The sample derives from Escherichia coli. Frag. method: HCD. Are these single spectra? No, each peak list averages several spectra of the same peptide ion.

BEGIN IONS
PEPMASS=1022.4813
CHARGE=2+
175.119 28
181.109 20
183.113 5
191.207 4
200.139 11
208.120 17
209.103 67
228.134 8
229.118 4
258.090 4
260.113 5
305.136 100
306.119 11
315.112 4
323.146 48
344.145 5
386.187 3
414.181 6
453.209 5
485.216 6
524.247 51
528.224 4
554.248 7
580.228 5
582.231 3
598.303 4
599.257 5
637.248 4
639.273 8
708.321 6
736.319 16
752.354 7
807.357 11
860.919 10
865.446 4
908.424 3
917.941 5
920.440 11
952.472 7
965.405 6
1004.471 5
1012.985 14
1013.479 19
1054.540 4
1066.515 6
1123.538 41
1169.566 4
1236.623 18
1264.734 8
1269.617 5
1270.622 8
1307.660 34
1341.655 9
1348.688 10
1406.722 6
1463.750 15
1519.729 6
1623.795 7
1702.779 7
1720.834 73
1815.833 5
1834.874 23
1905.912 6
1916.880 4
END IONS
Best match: HAN(+0.98)PC(+57.02)GVAIGNSILDAYDR
Chance of being right: 0.99
Modified residues: deamidation on N3 and carbamidomethylation on C5
Chemical formula: C86H134N26O30S
Calculated mass: 2042.9480 Da
Bonds covered: 15 of 18
Order taken from the database: H1-A2, P4-C5, Y17-D18
Peak labels:
175.119: y1
453.209: y3
524.247: y4
639.273: y5
752.354: y6
865.446: y7
952.472: y8
1066.515: y9
1123.538: y10
1236.623: y11
1307.660: y12
1406.722: y13
1463.750: y14
1720.834: y16
860.919: y16²⁺
209.103: b2
306.119: b3-H2O
181.109: a2
1013.479: parent-H2O²⁺
228.134: internal-GVA
229.118: internal-LD
258.090: internal-PC(+57.02)
315.112: internal-PC(+57.02)G
414.181: internal-PC(+57.02)GV
485.216: internal-PC(+57.02)GVA
598.303: internal-PC(+57.02)GVAI